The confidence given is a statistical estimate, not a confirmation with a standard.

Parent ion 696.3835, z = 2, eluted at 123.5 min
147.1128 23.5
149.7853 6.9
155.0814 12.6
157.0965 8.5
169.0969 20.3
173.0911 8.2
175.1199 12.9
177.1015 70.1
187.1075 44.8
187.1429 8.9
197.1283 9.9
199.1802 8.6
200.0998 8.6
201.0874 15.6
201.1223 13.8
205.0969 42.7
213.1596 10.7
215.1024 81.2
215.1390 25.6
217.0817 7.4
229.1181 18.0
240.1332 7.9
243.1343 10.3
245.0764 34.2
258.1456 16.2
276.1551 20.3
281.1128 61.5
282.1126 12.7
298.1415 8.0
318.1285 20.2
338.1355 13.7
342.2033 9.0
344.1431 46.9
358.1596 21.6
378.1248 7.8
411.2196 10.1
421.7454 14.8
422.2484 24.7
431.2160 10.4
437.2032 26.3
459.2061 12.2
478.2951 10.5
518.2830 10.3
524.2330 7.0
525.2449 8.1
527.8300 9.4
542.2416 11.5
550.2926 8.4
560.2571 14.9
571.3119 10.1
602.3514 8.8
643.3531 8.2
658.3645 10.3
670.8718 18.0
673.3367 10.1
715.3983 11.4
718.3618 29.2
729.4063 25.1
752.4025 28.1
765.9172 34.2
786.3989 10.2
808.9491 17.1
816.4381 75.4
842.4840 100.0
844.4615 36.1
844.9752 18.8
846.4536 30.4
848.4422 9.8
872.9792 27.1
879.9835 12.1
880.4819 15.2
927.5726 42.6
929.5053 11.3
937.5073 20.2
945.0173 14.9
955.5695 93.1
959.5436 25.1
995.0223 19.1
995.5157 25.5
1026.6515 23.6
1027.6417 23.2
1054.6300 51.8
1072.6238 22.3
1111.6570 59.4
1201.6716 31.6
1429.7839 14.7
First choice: RPFGISALIVGFD
Conf.: 99%
Alternatives: nothing close
Modifications: none; Elemental formula: C66H102N16O17; Calculated monoisotopic mass: 1390.7609 Da; Backbone bonds with an ion: 6 of 12; Precursor neutral mass: 1390.752 Da; Order taken from the database: R1-S6, F12-D13
Fragment ions: 842.4840 is b8, 955.5695 is b9, 281.1128 is y2, 1111.6570 is b11, 1054.6300 is b10, 927.5726 is a9, 437.2032 is y4, 729.4063 is b7, 1026.6515 is a10, 258.1456 is int(GIS), 421.7454 is b8++, 338.1355 is y3, 478.2951 is b9++, 658.3645 is b6, 527.8300 is b10++, 550.2926 is y5, 240.1332 is int(GIS-H2O)

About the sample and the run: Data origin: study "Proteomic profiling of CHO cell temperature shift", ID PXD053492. Sample from Cricetulus griseus. Recorded for this sample: strain: CHO-K1 (monoclonal antibody producing); material: cells; medium: SFM-II; treatment: temperature shift to 31 °C. The digestion used trypsin. MS2 spectra: HCD, acquired on Orbitrap Eclipse.